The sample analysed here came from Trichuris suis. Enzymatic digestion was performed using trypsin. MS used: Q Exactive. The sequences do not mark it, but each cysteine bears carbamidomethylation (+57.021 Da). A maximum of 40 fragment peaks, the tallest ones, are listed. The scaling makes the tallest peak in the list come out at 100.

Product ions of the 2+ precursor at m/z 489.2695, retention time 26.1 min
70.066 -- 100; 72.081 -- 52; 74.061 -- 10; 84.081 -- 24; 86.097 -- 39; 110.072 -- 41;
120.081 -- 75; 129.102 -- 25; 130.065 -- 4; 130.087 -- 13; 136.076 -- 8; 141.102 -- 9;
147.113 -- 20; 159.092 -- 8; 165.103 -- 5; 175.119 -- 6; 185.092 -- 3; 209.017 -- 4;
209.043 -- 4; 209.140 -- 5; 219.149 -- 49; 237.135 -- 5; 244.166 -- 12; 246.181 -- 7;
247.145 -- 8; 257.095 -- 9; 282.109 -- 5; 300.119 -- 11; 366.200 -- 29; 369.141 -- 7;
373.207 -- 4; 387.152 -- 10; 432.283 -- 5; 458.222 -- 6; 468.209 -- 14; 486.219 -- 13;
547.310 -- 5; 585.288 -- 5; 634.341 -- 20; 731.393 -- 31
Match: VFPSDSVVK
Probability correct: 0.99
Also possible: none in contention
PTMs: none | Chemical formula: C45H72N10O14 | Error: +1.5 ppm | Bonds covered: 6 of 8 | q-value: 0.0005 | Measured neutral mass: 976.524 Da
Explained peaks:
70.066	immonium P
120.081	immonium F
72.081	immonium V
219.149	a2
731.393	y7
366.200	y7 2+
129.102	y1-H2O
84.081	immonium K-NH3
147.113	y1
634.341	y6
130.087	y1-NH3
486.219	internal-PSDSV
300.119	internal-PSD
387.152	internal-PSDS
247.145	b2
246.181	y2
547.310	y5
432.283	y4
282.109	internal-PSD-H2O
585.288	internal-PSDSVV
185.092	internal-PS